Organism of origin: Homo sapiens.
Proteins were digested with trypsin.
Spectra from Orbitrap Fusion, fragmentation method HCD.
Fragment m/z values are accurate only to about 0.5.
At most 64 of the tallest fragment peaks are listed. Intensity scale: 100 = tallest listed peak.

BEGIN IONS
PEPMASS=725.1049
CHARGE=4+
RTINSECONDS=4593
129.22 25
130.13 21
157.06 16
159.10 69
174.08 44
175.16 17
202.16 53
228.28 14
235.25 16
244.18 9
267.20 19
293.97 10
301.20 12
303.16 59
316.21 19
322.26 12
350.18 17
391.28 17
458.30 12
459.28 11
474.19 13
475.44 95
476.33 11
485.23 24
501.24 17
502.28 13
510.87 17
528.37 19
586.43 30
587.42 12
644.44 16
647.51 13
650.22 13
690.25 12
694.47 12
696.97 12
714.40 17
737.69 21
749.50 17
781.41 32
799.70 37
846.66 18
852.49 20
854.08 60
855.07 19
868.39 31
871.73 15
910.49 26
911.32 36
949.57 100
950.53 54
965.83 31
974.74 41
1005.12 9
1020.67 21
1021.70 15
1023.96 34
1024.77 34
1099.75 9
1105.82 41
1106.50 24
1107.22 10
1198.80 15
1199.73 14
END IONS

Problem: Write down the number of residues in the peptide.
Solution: It contains 25 residues.

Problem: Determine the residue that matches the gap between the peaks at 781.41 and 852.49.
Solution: Gap of 71.08 observed, consistent with residue mass 71.04 for alanine (A).

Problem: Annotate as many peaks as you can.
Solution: y_2+ (303.16), y_5+ (694.47), y_6+ (781.41), y_6++ (391.28), y_7+ (852.49), y_8+ (949.57), y_8++ (475.44), y_9+ (1020.67), y_9++ (510.87), y_12++ (696.97), y_15++ (854.08), y_16++ (910.49), y_17++ (974.74), y_17+++ (650.22), y_19++ (1105.82), y_19+++ (737.69), y_20++ (1198.80), y_20+++ (799.70), b_2+ (202.16), b_4+ (316.21), b_15++ (846.66), b_5-NH3+ (485.23), a_2+ (174.08), y_18++ or b_18++ (1023.96), W immonium (159.10), y_9+ 13C (1021.70)

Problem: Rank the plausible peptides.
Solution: NSGGWWYVQIGEKEGWAPASYIDKR (99%)

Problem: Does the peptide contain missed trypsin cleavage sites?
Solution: 2 skipped, after K13 and K24.

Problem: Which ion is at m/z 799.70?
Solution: m/z 799.70 corresponds to y_20+++, i.e. the last 20 residues (WYVQIGEKEGWAPASYIDKR), charge 3+.

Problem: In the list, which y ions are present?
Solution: y2, y5, y6, y7, y8, y9, y12, y15, y16, y17, y19 and y20.